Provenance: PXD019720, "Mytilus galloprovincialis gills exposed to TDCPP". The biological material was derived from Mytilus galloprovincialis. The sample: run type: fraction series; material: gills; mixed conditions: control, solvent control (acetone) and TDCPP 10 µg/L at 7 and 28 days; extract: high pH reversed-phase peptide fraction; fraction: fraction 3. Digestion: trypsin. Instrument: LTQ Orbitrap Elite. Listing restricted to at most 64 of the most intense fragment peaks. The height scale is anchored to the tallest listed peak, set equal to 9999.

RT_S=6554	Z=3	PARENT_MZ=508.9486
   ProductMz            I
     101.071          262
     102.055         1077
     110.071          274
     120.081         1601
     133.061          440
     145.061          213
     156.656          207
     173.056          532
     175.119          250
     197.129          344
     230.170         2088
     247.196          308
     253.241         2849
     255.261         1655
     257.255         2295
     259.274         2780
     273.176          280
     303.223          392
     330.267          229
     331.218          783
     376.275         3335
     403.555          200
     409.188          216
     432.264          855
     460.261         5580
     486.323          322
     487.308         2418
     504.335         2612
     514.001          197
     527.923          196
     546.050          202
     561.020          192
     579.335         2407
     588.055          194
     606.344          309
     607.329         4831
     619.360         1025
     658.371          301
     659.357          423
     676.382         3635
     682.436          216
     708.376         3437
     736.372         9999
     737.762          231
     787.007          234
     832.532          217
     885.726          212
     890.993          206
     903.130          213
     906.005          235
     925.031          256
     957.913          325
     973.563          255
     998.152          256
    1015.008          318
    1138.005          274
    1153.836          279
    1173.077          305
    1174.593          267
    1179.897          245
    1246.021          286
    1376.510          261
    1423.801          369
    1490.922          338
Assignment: [+229.1629]-TEFEIGDQK[+229.1629] (confident, 99%)
Chemical formula: C62[13C]8H111N13[15N]2O22
Explained intensity: 71%
Backbone bonds with an ion: 8 of 8
Source protein: CD80-like immunoglobulin C2-set domain-containing protein (MGAL_10B046992, A0A8B6GVE1)
Location: 142-150
Taxon: Mytilus galloprovincialis
Precursor neutral mass: 1523.824 Da
Peak annotations:
y1	376.275
y2	504.335
y3	619.360
y4	676.382
b1	331.218
b2	460.261
b3	607.329
b4	736.372
y2-H2O	486.323
y2-NH3	487.308
y4-H2O	658.371
y4-NH3	659.357
a1	303.223
a2	432.264
a3	579.335
a4	708.376
int GD-CO	145.061
int GD	173.056
imm Q	101.071
imm E	102.055
imm F	120.081
tag ion	230.170